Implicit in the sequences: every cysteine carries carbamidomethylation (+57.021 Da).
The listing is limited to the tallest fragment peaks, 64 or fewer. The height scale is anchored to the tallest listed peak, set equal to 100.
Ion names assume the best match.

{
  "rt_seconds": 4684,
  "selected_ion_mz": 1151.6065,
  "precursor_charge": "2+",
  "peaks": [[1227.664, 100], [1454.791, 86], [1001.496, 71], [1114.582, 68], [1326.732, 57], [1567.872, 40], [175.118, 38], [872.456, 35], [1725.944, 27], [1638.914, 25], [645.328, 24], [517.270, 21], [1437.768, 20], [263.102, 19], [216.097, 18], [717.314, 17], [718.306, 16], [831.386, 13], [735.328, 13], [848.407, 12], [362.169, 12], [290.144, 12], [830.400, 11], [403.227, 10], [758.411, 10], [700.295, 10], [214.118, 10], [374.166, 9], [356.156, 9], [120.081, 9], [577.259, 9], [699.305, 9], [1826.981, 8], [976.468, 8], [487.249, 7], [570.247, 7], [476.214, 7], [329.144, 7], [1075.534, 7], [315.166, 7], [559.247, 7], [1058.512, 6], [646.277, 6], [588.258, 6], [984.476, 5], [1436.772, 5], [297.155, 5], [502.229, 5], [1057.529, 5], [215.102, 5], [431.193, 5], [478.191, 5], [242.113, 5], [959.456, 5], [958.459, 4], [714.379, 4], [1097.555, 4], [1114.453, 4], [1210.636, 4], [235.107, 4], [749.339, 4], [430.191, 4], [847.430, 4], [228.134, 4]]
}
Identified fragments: 175.118 [y1]; 290.144 [y2]; 403.227 [y3]; 517.270 [y4]; 645.328 [y5]; 758.411 [y6]; 872.456 [y7]; 1001.496 [y8]; 1114.582 [y9]; 1227.664 [y10]; 1326.732 [y11]; 1454.791 [y12]; 1567.872 [y13]; 1638.914 [y14]; 1725.944 [y15]; 1826.981 [y16]; 263.102 [b2]; 362.169 [b3]; 476.214 [b4]; 577.259 [b5]; 735.328 [b7]; 848.407 [b8]; 976.468 [b9]; 1075.534 [b10]; 984.476 [y8-17]; 1097.555 [y9-17]; 1210.636 [y10-17]; 1436.772 [y12-18]; 1437.768 [y12-17]; 559.247 [b5-18]; 646.277 [b6-18]; 717.314 [b7-18]; 718.306 [b7-17]; 830.400 [b8-18]; 831.386 [b8-17]; 958.459 [b9-18]; 1057.529 [b10-18]; 1058.512 [b10-17]; 235.107 [a2]; 214.118 [internal VN]; 215.102 [internal DV]; 216.097 [internal NT]; 228.134 [internal QV]; 297.155 [internal VNT-18]; 315.166 [internal VNT]; 329.144 [internal DVN]; 374.166 [internal NTSA]; 430.191 [internal DVNT]; 120.081 [imm. F]; 959.456 [b9-18+i]
Match: FDVNTSAIQVLIENIQNLDR
Probability: 99%
Mods: none
Backbone bonds with an ion: 18 of 19
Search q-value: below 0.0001
Precursor neutral mass: 2301.198 Da
Residues whose order the peaks leave open: F1-D2

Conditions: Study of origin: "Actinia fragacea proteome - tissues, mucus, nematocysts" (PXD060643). This sample is of Actinia fragacea origin. Experimental condition: material: nematocysts; extract: SDT buffer protein extract, trypsin digest. Peptides were generated by digestion with trypsin. Acquisition was done on Q Exactive HF.